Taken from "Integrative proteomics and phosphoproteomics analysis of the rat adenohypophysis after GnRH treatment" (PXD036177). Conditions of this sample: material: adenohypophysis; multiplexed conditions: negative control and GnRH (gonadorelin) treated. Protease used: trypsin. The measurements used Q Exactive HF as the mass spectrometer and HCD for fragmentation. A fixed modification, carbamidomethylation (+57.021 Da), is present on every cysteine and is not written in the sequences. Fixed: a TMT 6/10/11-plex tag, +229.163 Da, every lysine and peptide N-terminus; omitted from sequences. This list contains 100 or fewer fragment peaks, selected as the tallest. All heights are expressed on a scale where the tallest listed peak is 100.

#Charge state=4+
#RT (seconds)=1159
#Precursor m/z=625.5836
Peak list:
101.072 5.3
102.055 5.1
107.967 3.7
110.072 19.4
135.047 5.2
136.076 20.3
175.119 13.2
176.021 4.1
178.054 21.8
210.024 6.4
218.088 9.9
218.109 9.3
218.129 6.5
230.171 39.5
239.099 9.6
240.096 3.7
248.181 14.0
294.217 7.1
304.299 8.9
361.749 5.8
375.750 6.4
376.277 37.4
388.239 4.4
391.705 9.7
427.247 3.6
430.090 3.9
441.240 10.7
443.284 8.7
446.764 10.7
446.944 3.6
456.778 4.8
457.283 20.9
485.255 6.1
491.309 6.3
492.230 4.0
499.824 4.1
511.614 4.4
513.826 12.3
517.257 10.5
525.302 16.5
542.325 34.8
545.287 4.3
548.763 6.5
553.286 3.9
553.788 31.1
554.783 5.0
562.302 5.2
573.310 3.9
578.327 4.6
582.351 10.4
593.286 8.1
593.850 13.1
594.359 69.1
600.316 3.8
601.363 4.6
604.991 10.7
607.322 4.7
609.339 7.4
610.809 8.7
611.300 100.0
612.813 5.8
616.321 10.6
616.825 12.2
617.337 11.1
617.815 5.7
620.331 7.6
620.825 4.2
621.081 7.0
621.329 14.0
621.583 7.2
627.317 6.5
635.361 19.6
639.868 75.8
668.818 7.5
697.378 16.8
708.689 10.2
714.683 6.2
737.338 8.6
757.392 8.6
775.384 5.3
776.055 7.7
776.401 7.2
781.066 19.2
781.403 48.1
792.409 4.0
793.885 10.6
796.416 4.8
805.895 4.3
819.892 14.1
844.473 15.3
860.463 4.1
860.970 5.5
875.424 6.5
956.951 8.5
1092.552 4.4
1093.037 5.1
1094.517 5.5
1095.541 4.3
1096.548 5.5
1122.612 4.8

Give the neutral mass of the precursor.
M = (m/z − 1.00728) × 4 = 2498.305 Da.

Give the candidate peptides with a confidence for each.
1. KYYLHDDREGEGSDK (99%)

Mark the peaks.
611.300 y9 2+ | 639.868 b6 2+ | 230.171 whole tag | 376.277 y1 | 553.788 y8 2+ | 457.283 b3 2+ | 136.076 Imm-Y | 635.361 y4 | 110.072 Imm-H | 697.378 b7 2+ | 621.329 precursor-NH3 4+ | 513.826 b4 2+ | 793.885 y12 2+ | 582.351 b5 2+ | 708.689 b14 3+ | 737.338 y11 2+ | 956.951 y14 2+ | 668.818 y10 2+ | 621.583 precursor-NH3 4+ isotope | 294.217 b1 2+ | 621.081 precursor-H2O 4+ | 875.424 y13 2+ | 375.750 b2 2+ | 491.309 y2 | 102.055 Imm-E | 578.327 y3

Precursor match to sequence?
The m/z should be 625.5825 in theory, so the error is +1.7 ppm.